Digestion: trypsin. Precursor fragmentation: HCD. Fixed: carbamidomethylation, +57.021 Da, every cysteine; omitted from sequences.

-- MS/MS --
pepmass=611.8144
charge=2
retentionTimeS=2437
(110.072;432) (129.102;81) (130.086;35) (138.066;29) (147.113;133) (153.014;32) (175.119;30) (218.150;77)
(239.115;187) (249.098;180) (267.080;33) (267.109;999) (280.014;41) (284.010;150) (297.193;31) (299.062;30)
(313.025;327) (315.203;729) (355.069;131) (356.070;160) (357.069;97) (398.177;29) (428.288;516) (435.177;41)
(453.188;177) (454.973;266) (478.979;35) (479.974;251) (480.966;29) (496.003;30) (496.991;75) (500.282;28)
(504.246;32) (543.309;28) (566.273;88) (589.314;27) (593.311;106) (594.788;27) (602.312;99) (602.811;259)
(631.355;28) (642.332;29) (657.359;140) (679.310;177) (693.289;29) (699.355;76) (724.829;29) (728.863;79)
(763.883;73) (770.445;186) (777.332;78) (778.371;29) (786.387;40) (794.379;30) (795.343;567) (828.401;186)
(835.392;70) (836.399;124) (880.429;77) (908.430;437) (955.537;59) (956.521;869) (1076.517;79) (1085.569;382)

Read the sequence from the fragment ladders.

Converting the precursor at m/z 611.8144 (2+) to neutral mass gives 1221.614 Da.

With water plus a proton (19.018) as the starting point, the y ladder from the C-terminus reads:
y1 147.113: +128.095 = K
y2 218.150: +71.037 = A
y3 315.203: +97.053 = P
y4 428.288: +113.085 = L/I
y5 543.309: +115.021 = tentatively D
y6 657.359: +114.050 = N
y7 770.445: +113.086 = L/I
y8 956.521: +186.076 = W
y9 1085.569: +129.048 = E
The gap from the last y ion to the whole peptide (MH+) is 137.05, which corresponds to H

b fragments, read from the N-terminus, starting with one proton (1.007):
b2 267.109: +266.102 = maybe E + H; order not shown
b3 453.188: +186.079 = W
b4 566.273: +113.085 = L/I
b6 795.343: +229.070 = maybe D + N; order not shown
b7 908.430: +113.087 = L/I
b9 1076.517: +168.087 = maybe A + P; order not shown
Mass difference, last b ion to MH+ minus H2O: 128.09 = K

Result: HEWLN(115.021 Da)LPAK, incomplete where a mass is shown. L stands for leucine or isoleucine, which have the same mass.

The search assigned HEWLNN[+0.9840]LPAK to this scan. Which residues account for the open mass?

Gap 115.021 -> N[+0.9840] (115.027)
Whole peptide: calculated 1221.614 Da, measured 1221.614.

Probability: 99%
Peak annotations:
  147.113 y1
  218.150 y2
  315.203 y3
  428.288 y4
  543.309 y5
  657.359 y6
  770.445 y7
  956.521 y8
  1085.569 y9
  267.109 b2
  453.188 b3
  566.273 b4
  795.343 b6
  398.177 b6(2+)
  908.430 b7
  1076.517 b9
  129.102 y1-H2O
  130.086 y1-NH3
  297.193 y3-H2O
  249.098 b2-H2O
  435.177 b3-H2O
  777.332 b6-H2O
  239.115 a2
  880.429 a7
  602.811 prec-H2O(2+)
  110.072 immonium H